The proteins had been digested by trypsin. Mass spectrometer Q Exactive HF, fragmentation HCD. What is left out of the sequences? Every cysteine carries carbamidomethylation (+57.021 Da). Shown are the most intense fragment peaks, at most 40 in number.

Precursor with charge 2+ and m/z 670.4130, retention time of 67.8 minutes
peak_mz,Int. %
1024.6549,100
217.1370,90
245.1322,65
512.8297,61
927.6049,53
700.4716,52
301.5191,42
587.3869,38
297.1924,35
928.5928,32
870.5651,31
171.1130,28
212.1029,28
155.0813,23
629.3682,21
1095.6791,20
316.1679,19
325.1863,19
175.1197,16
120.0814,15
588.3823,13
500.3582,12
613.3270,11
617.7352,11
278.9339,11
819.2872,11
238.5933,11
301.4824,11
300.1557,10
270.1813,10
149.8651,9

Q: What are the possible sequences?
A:
1. MLAPGGLLSLLVR, 99%

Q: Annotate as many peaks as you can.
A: 155.0813: internal PG, 171.1130: internal GL, 175.1197: y1, 212.1029: internal PGG, 217.1370: a2, 245.1322: b2, 316.1679: b3, 325.1863: internal PGGL, 500.3582: y4, 512.8297: y10^2+, 587.3869: y5, 700.4716: y6, 870.5651: y8, 927.6049: y9, 1024.6549: y10, 1095.6791: y11

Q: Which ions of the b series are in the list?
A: b2 and b3.

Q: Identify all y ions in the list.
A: y1, y4, y5, y6, y8, y9, y10 and y11.